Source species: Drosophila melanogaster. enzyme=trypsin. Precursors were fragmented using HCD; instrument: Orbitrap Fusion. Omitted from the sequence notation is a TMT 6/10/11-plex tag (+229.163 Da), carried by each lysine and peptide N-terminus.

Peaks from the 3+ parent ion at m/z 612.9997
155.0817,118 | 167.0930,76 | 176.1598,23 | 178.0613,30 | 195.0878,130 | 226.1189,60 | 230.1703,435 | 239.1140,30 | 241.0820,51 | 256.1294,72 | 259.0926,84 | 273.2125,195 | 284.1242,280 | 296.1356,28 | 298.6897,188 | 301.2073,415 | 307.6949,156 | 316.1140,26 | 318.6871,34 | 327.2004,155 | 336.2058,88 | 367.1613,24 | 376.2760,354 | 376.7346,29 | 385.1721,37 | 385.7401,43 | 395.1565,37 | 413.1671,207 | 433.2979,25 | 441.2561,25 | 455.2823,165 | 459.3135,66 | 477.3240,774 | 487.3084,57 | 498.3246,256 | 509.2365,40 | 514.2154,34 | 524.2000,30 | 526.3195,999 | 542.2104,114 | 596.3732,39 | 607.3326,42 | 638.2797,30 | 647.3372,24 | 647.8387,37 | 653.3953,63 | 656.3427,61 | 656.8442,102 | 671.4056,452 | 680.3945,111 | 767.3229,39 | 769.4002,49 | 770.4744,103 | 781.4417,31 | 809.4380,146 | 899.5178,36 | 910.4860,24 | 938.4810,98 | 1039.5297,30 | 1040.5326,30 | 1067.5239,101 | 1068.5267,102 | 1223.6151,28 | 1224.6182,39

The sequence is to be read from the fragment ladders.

Precursor record: m/z 612.9997 | charge 3+ | neutral mass 1835.977 Da.

For the y series, read from the C-terminus and start from water plus a proton (19.018):
y1 376.2760: +357.2582 = K(+229.16)
y2 477.3240: +101.0480 = T
y4 671.4056: +194.0816 = a mass that would fit G + H
y5 770.4744: +99.0688 = V
y6 899.5178: +129.0434 = E
Last y ion to whole peptide (MH+): 937.47 = a stretch of undetermined residues

With a proton (1.007) as the starting point, the b ladder from the N-terminus reads:
b1 301.2073: +300.2000 = A with the terminal +229.16
b3 455.2823: +154.0750 = a mass that would fit G + P
b4 526.3195: +71.0372 = A
b6 680.3945: +154.0750 = a mass that would fit G + P
b7 809.4380: +129.0435 = E
b8 938.4810: +129.0430 = E
b9 1067.5239: +129.0429 = E
b ion 1223.6151: +156.0912 = a mass that would fit R, or G + V
Between the last b ion and the whole peptide (MH+ - H2O): 595.36 = a stretch of undetermined residues

Joining the ladders at b 1223.6151 and y 671.4056: 57.03 = G
Joining the ladders at b 1223.6151 and y 477.3240: 137.05 = H

Together the steps give A[gap 154.0750]A[gap 154.0750]EEEVGHTK, with each open stretch written as its mass.

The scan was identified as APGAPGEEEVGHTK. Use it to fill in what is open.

154.0750 = PG (calculated 154.074)
154.0750 = PG (calculated 154.074)
The peptide's calculated mass is 1835.978 Da.

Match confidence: very strong, 99%
Peak annotations: 526.3195 b4, 477.3240 y2, 671.4056 y4, 230.1703 whole tag, 301.2073 b1, 376.2760 y1, 284.1242 internal PGE, 498.3246 a4, 413.1671 internal PGEE, 273.2125 a1, 298.6897 y3-H2O^2, 455.2823 b3, 307.6949 y3^2, 327.2004 y4-H2O^2, 809.4380 b7, 195.0878 internal GH, 155.0817 internal PG, 542.2104 internal PGEEE, 680.3945 b6, 770.4744 y5, 1068.5267 b9 M+1, 1067.5239 b9, 938.4810 b8, 336.2058 y4^2, 259.0926 internal EE, 167.0930 internal GH-CO, 459.3135 y2-H2O, 653.3953 y4-H2O, 656.3427 y10^2, 226.1189 internal PGA, 241.0820 internal EE-H2O, 385.7401 y5^2, 509.2365 internal PGAPGE, 1224.6182 b11 M+1, 596.3732 y3-H2O, 647.8387 y10-H2O^2 M+1, 899.5178 y6, 781.4417 a7, 1040.5326 a9 M+1, 239.1140 internal HT, 1039.5297 a9, 376.7346 y5-H2O^2, 1223.6151 b11, 296.1356 internal GHT, 316.1140 internal GEE, 441.2561 y6-H2O^2, 647.3372 y10-H2O^2, 910.4860 a8